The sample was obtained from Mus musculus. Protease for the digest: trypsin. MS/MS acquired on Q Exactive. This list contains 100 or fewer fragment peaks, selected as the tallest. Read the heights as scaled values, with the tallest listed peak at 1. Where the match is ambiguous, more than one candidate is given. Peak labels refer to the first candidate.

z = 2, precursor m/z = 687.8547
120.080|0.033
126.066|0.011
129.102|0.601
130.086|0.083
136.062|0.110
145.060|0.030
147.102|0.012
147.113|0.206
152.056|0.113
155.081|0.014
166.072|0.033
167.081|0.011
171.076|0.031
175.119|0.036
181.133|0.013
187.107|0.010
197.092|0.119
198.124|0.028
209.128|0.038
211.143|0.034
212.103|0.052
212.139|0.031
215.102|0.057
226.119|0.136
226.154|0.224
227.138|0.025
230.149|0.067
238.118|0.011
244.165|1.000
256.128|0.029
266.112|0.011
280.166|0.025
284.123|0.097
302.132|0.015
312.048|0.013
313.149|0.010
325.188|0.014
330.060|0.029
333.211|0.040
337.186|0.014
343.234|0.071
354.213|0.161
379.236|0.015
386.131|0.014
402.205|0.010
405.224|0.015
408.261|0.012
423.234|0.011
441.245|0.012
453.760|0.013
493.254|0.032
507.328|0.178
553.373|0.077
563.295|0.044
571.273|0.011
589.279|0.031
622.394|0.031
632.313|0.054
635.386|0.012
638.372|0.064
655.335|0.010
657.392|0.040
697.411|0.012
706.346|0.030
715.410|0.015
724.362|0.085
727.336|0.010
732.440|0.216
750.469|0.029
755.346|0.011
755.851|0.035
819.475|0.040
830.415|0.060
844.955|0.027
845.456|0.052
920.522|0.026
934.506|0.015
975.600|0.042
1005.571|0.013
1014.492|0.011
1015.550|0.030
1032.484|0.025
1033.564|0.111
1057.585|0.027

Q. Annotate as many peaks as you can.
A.
147.113  y1
244.165  y2
343.234  y3
553.373  y5
215.102  b2
302.132  b3
655.335  b6
1032.484  b9
129.102  y1-H2O
130.086  y1-NH3
226.154  y2-H2O
227.138  y2-NH3
622.394  y6-H3PO4
975.600  y9-H3PO4
197.092  b2-H2O
284.123  b3-H2O
724.362  b7-H3PO4
934.506  b9-H3PO4
1033.564  b10-H3PO4
187.107  a2
313.149  int(SPQ)
354.213  int(PQK)
441.245  int(SPQK)

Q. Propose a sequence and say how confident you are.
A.
1) [+42.0106]-ATSPQKS[+79.9663]PLVPK | firm

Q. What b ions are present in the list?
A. b2, b3, b6 and b9.

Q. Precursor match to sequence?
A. Error -0.5 ppm vs. calculated m/z 687.8551.